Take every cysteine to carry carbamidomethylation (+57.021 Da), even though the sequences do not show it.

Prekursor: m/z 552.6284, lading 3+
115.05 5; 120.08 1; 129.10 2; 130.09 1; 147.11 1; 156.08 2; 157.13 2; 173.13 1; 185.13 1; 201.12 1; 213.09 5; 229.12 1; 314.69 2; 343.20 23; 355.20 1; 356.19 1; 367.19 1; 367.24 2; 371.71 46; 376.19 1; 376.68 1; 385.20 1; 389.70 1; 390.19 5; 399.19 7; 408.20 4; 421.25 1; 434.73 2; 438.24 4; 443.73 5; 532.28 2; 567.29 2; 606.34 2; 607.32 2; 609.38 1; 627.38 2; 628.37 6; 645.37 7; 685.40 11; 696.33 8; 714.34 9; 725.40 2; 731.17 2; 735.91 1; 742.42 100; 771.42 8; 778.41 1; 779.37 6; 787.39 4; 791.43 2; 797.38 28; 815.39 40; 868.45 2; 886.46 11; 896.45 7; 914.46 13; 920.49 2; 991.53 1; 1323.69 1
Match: EGIREETVPLRK(gg)D
Est. probability: 0.99
Competing matches: -
Modified residues: a diglycine remnant of ubiquitin on K12 | Chemical formula: C69H118N22O25 | Precursor mass error: -0.3 ppm | Cleavages seen: 6 of 12 | Source protein: Proteasome subunit beta type-1 (Psmb1, O09061) | Position in protein: 228-240 | Precursor neutral mass: 1654.863 Da
Peak annotations: 173.13 [TV-CO internal]; 201.12 [TV internal]; 367.24 [PLR internal]; 371.71 [y5++]; 376.19 [y2+]; 399.19 [b7-H2O++]; 408.20 [b7++]; 421.25 [y6++]; 438.24 [b4-H2O+]; 532.28 [y3+]; 567.29 [b5-H2O+]; 609.38 [PLRK(gg) internal]; 645.37 [y4+]; 696.33 [b6-H2O+]; 714.34 [b6+]; 725.40 [y5-NH3+]; 742.42 [y5+]; 797.38 [b7-H2O+]; 815.39 [b7+]; 886.46 [a8+]; 896.45 [b8-H2O+]; 914.46 [b8+]

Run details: The biological material was derived from Mus musculus. Enzyme: trypsin. Precursors were fragmented using HCD; instrument: Q Exactive.